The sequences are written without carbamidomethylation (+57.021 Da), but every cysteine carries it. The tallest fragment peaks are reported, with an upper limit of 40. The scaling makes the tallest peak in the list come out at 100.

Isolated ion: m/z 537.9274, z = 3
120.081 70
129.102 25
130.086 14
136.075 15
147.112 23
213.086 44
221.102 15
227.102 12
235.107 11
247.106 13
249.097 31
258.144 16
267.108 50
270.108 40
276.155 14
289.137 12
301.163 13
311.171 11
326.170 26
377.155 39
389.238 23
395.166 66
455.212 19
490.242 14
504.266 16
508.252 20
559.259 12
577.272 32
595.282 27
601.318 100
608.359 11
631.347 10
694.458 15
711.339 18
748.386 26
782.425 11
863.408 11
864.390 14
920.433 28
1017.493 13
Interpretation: EHQISPGDFPDIEK - 99%
Mods: none
Mass error: +1.7 ppm
Share of listed intensity explained: 84%
Bond coverage: 12 of 13
Source protein: EHD1 (MEDL_62611, A0A8S3UZJ1)
Location: 306-319
Species: Mytilus edulis
Neutral mass: 1610.760 Da
Interpreted peaks: y1 at 147.112; y2 at 276.155; y3 at 389.238; y4 at 504.266; y5 at 601.318; y5^2 at 301.163; y6 at 748.386; y7 at 863.408; y8 at 920.433; y9 at 1017.493; b2 at 267.108; b3 at 395.166; b4 at 508.252; b5 at 595.282; b8 at 864.390; y1-H2O at 129.102; y1-NH3 at 130.086; y2-H2O at 258.144; b2-H2O at 249.097; b3-H2O at 377.155; b4-H2O at 490.242; b5-H2O at 577.272; b5-H2O^2 at 289.137; int PD at 213.086; int PGD at 270.108; int PDI at 326.170; int PDIE at 455.212; imm(F) at 120.081

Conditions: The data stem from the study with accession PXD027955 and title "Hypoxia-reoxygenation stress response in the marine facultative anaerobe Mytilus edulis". The sample is from Mytilus edulis. Peptides were generated by digestion with trypsin. Acquisition was done on Q Exactive.